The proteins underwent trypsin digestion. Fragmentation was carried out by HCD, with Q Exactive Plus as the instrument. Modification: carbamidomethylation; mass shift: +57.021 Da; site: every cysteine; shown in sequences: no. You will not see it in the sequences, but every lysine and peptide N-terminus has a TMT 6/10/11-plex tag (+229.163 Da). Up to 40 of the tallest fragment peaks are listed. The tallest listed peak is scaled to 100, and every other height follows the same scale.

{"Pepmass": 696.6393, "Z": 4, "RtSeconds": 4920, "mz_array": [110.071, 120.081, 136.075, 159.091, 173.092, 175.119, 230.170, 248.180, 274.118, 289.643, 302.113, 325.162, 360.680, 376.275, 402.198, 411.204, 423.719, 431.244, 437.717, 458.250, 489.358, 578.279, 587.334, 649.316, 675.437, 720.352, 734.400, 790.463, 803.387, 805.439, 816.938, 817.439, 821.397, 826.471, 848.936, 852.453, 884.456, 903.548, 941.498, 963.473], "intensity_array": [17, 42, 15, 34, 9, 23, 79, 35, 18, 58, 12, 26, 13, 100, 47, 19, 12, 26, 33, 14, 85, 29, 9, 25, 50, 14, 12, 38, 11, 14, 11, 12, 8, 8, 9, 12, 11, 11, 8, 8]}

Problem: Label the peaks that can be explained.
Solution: 120.081 imm. F | 159.091 imm. W | 173.092 AT internal | 230.170 whole tag | 274.118 N(+0.98)W-CO internal | 302.113 N(+0.98)W internal | 376.275 y1 | 431.244 b2 | 489.358 y2 | 578.279 b3 | 587.334 NKD internal | 649.316 b4 | 675.437 y3 | 720.352 b5 | 734.400 FNKD internal | 790.463 y4 | 803.387 b6-H2O | 821.397 b6 | 848.936 b12^2+ | 884.456 b13^2+ | 903.548 y5 | 963.473 b8

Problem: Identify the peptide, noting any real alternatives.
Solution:
1. SNM(+15.99)AATAAFNKDALLN(+0.98)WLK (confident, 99%)

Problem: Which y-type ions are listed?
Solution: y1, y2, y3, y4 and y5.